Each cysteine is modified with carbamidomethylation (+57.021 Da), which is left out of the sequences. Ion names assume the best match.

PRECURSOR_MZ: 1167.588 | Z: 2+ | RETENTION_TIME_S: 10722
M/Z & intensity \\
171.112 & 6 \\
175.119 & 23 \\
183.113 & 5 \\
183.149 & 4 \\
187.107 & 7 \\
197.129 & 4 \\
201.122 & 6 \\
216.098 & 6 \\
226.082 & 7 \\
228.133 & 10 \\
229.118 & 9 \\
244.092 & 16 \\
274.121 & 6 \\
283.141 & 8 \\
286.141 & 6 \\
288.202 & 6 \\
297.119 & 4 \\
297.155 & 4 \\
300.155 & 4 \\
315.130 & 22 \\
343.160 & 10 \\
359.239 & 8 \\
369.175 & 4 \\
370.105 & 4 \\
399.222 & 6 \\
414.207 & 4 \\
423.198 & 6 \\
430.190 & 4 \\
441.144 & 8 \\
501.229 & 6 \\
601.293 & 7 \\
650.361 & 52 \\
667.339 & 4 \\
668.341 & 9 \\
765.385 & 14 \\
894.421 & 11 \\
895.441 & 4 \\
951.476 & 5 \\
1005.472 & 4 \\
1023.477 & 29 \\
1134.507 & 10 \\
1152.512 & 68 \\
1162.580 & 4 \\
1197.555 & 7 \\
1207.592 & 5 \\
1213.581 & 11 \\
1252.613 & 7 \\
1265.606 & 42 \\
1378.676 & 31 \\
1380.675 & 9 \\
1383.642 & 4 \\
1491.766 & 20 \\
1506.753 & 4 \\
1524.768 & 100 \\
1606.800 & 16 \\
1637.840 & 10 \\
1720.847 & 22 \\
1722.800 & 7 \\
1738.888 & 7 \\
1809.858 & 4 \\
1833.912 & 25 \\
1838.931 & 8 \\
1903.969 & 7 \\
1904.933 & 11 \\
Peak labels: 175.119 y1 +R, 288.202 y2 +L, 359.239 y3 +A, 650.361 y5 +YQ, 765.385 y6 +D, 894.421 y7 +E, 1023.477 y8 +E, 1152.512 y9 +E, 1265.606 y10 +I, 1378.676 y11 +L, 1491.766 y12 +L, 1606.800 y13 +D, 1720.847 y14 +N, 1833.912 y15 +L, 1904.933 y16 +A, 187.107 b2 +SV, 430.190 b4 +NE, 501.229 b5 +A, 1005.472 y8-H2O, 1134.507 y9-H2O, 283.141 b3-H2O, 201.122 internal-DL-CO, 216.098 internal-NE-CO, 226.082 internal-NE-H2O, 228.133 internal-LN, 229.118 internal-DL, 244.092 internal-NE, 297.119 internal-NEA-H2O, 315.130 internal-NEA, 343.160 internal-VNE
Candidates:
1. SVNEALNDLLIEEEDYQALR [probable, 90%]
PTMs: none | Molecular formula: C100H160N26O38 | Theoretical neutral mass: 2333.1387 Da | Matched intensity: 63% | Bonds covered: 16 of 19 | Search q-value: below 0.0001 | Neutral mass: 2333.161 Da | Residues whose order the peaks leave open: S1-V2, N3-E4, Y16-Q17

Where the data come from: The specimen is from Schistosoma mansoni. Sample details: material: male head; time: adult, 45 days after mouse infection; sex: male. enzyme=trypsin.